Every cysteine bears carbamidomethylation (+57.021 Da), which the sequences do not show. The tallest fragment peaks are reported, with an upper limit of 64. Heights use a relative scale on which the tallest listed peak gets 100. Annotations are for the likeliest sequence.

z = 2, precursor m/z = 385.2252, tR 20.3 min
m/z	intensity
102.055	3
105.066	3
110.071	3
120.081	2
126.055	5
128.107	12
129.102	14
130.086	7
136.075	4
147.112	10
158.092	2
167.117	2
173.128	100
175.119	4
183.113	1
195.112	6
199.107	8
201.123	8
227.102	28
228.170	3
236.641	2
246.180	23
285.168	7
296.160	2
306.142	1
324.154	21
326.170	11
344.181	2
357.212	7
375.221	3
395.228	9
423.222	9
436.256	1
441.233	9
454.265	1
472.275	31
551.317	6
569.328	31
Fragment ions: [(147.112, "y1"), (246.180, "y2"), (375.221, "y3"), (472.275, "y4"), (236.641, "y4++"), (569.328, "y5"), (285.168, "y5++"), (201.123, "b2"), (395.228, "b4"), (129.102, "y1-H2O"), (130.086, "y1-NH3"), (228.170, "y2-H2O"), (357.212, "y3-H2O"), (454.265, "y4-H2O"), (551.317, "y5-H2O"), (183.113, "b2-H2O"), (173.128, "a2"), (167.117, "int. PP-CO"), (195.112, "int. PP"), (199.107, "int. PE-CO"), (227.102, "int. PE"), (306.142, "int. PPE-H2O"), (324.154, "int. PPE"), (326.170, "int. PEV"), (423.222, "int. PPEV"), (102.055, "E immonium")]
Candidate: SIPPEVK
How sure: 0.99
Lower-ranked matches: nothing close
Formula: C35H60N8O11
Intensity explained: 88%
Cleavages seen: 5 of 6
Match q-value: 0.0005
Specificity: one end was not made by the enzyme

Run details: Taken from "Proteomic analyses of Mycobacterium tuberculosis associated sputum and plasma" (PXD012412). Species in the dataset: Mycobacterium tuberculosis and Homo sapiens. Conditions of this sample: extract: FASP tryptic digest. Digestion of the proteins employed trypsin. Mass spectrometer: Q Exactive. Fragmentation method: HCD.